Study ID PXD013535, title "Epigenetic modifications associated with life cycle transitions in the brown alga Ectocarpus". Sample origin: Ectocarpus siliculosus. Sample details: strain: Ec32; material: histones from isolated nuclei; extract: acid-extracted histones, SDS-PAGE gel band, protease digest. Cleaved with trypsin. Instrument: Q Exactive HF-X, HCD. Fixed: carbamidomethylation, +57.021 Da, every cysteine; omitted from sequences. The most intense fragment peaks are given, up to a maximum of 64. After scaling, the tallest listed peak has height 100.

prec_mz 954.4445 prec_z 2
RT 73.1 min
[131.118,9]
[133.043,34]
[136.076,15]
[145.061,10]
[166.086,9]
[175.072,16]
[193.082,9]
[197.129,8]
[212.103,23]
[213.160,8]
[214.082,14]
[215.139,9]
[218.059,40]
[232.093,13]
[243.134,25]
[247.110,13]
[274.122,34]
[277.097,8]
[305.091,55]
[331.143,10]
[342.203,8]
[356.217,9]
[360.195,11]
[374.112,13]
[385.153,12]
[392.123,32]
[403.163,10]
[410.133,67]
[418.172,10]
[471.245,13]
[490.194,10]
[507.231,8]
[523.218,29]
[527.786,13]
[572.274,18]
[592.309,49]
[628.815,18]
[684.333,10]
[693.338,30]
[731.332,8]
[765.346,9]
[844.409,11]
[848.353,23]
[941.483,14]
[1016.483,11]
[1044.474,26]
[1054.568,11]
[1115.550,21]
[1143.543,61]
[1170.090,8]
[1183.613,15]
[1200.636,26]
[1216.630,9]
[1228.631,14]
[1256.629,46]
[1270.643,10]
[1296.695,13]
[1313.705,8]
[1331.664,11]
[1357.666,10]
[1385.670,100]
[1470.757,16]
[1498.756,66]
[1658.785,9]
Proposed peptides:
1. DSPNYDRPVVLELCGSS (confidence 99%)
PTMs: only the fixed ones
Theoretical neutral mass: 1906.8731 Da
Precursor mass error: +0.7 ppm
Observed mass: 1906.874 Da
Peptide ends: one end was not made by the enzyme
Order not fixed by the main ion series: D1-Y5, P8-V9
Peak labels:
Imm-C(cam)	133.043
Imm-Y	136.076
int(GS)	145.061
a2	175.072
y2	193.082
int(PV)	197.129
int(PN)	212.103
int(VL)	213.160
int(LE-CO)	215.139
int(CG)	218.059
y3-H2O	232.093
int(LE)	243.134
int(LC)	274.122
int(CGS)	305.091
int(LCG)	331.143
int(VLE)	342.203
int(LEL)	356.217
int(ELC-H2O)	385.153
y4-H2O	392.123
int(ELC)	403.163
y4	410.133
int(LCGS)	418.172
int(PNYD)	490.194
y5	523.218
b10 2+	572.274
b11 2+	628.815
b12-H2O 2+	684.333
b12 2+	693.338
y7	765.346
y15-H2O 2+	844.409
b7	848.353
a9	1016.483
b9	1044.474
a10	1115.550
b10	1143.543
y11	1216.630
a11	1228.631
b11	1256.629
y12	1331.664
a12	1357.666
b12	1385.670
a13	1470.757
b13	1498.756
b14	1658.785